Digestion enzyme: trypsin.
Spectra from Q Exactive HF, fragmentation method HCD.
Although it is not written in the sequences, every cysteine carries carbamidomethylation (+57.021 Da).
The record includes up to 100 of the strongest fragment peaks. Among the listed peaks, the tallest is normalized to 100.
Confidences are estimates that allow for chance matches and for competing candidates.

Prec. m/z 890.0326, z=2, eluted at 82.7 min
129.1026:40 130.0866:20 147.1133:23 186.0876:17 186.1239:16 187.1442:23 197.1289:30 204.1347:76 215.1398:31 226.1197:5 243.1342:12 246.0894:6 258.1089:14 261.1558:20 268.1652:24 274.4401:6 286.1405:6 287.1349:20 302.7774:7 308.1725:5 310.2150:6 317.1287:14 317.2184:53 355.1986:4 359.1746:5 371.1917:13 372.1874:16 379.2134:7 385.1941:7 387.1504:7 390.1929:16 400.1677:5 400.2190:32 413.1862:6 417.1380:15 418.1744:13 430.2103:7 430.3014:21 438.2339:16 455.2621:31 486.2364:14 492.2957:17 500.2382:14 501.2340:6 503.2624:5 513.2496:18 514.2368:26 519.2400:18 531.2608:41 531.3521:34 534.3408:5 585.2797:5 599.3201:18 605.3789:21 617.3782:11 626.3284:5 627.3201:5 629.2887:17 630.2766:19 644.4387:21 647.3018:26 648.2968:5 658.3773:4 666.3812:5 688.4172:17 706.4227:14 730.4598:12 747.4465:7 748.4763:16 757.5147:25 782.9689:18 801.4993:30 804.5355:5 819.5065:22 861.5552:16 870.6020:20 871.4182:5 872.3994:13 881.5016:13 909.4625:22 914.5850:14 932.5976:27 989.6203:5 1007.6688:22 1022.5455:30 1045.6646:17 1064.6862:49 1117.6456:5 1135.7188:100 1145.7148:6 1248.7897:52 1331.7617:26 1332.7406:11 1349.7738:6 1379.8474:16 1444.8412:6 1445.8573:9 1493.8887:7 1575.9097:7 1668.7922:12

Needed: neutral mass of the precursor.
Evaluating 2 × (m/z − 1.00728) gives 1778.051 Da.

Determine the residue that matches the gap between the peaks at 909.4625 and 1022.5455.
It works out to 113.0830, which fits leucine or isoleucine (L/I) (residue mass 113.0841).

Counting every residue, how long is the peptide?
17 residues in total.

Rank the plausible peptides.
  LTANMIAGHLLLTLLGK - 0.99

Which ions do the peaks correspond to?
147.1133: y1
204.1347: y2
317.2184: y3
430.3014: y4
531.3521: y5
644.4387: y6
757.5147: y7
870.6020: y8
1007.6688: y9
1064.6862: y10
1135.7188: y11
1248.7897: y12
1379.8474: y13
1493.8887: y14
747.4465: y14^2
782.9689: y15^2
215.1398: b2
400.2190: b4
531.2608: b5
909.4625: b9
1022.5455: b10
1349.7738: b13
129.1026: y1-H2O
130.0866: y1-NH3
186.1239: y2-H2O
197.1289: b2-H2O
268.1652: b3-H2O
513.2496: b5-H2O
514.2368: b5-NH3
626.3284: b6-H2O
627.3201: b6-NH3
503.2624: b10-NH3^2
1331.7617: b13-H2O
1332.7406: b13-NH3
666.3812: b13-H2O^2
1444.8412: b14-H2O
187.1442: a2
186.0876: internal AN
246.0894: internal NM
287.1349: internal TAN
308.1725: internal GHL
317.1287: internal ANM
359.1746: internal NMI
418.1744: internal TANM
430.2103: internal ANMI

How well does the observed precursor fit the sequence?
+1.0 ppm, based on a calculated m/z of 890.0317.

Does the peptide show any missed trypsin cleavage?
Missed sites: 0.